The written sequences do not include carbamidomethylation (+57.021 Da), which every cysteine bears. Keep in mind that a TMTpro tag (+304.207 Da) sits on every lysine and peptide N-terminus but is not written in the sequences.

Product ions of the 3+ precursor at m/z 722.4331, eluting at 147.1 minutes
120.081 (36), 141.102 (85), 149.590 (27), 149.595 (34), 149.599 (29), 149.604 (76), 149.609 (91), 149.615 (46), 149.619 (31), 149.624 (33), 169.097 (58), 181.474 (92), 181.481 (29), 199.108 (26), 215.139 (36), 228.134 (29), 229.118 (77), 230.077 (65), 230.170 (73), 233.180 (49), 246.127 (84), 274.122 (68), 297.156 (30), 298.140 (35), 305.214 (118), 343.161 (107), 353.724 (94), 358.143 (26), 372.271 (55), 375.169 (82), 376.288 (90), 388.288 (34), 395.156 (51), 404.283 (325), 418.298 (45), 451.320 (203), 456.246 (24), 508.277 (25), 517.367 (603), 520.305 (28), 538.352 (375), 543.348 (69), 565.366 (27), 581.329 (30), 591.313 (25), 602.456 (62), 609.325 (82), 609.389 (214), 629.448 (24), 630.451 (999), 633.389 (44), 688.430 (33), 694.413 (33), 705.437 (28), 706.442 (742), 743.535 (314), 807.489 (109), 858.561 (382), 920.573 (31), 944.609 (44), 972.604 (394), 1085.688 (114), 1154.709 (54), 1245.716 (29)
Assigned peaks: 451.320 (y(1) +K), 538.352 (y(2) +S), 609.389 (y(3) +A), 706.442 (y(4) +P), 353.724 (y(4) 2+), 807.489 (y(5) +T), 920.573 (y(6) +L), 404.283 (b(1) +V), 517.367 (b(2) +L), 630.451 (b(3) +I), 743.535 (b(4) +I), 858.561 (b(5) +D), 972.604 (b(6) +N), 1085.688 (b(7) +L), 1245.716 (b(8) +C), 688.430 (y(4)-H2O), 376.288 (a(1)), 602.456 (a(3)), 944.609 (a(6)), 141.102 (int. PA-CO), 169.097 (int. PA), 199.108 (int. TP), 215.139 (int. LT), 228.134 (int. NL), 229.118 (int. ID), 230.077 (int. DN), 246.127 (int. LC-CO), 274.122 (int. LC), 343.161 (int. IDN), 375.169 (int. CLT), 456.246 (int. IIDN), 305.214 (intact tag)
Peptide: VLIIDNLCLTPASK
Assignment confidence: 99%
Theoretical neutral mass: 2164.2787 Da
Precursor mass error: -0.5 ppm
Explained intensity: 81%
Backbone bonds with an ion: 13 of 13
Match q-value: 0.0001
Order not shown by the fragments: none

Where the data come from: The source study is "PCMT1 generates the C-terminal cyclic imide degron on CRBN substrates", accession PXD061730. The study covers Homo sapiens and Mus musculus. Sample details: run type: fraction series; material: hippocampus; tmt channels: wild type and Crbn knockout mice (4 each); fraction: 7. The peptides come from proteins digested with trypsin. MS instrument: Orbitrap Eclipse | fragmentation: HCD.